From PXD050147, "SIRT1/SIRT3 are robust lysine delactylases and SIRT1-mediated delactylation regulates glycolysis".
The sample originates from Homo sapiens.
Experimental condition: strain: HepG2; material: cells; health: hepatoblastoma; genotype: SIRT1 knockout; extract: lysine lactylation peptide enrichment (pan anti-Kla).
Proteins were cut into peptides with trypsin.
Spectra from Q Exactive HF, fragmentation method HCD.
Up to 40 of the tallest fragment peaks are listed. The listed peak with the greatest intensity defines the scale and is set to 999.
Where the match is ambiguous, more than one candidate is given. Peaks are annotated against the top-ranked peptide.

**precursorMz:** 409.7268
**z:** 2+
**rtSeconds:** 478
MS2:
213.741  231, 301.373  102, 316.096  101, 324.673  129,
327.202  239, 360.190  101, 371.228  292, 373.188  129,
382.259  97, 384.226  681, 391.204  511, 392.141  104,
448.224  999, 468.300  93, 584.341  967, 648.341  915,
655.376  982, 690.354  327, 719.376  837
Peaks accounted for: y3 = 391.204 | y4 = 448.224 | y5 = 648.341 | y5^2+ = 324.673 | y6 = 719.376 | y6^2+ = 360.190 | b3 = 371.228 | y3-CH4SO = 327.202 | y3-H2O = 373.188 | y4-CH4SO = 384.226 | y5-CH4SO = 584.341 | y6-CH4SO = 655.376
Peptide call: VAK(+72.02)GPM(+15.99)K
Reliability: very likely, 90%
Other contenders: -
Modifications: lactylation on K3 and oxidation on M6
Formula: C35H63N9O11S
Calculated monoisotopic mass: 817.4368 Da
Precursor mass error: +2.8 ppm
Matched intensity: 87%
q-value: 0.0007
Protein match: N-terminal kinase-like protein (SCYL1, Q96KG9)
Protein positions: 795-801
Species: Homo sapiens
Observed mass: 817.439 Da
Order not shown by the fragments: P5-K7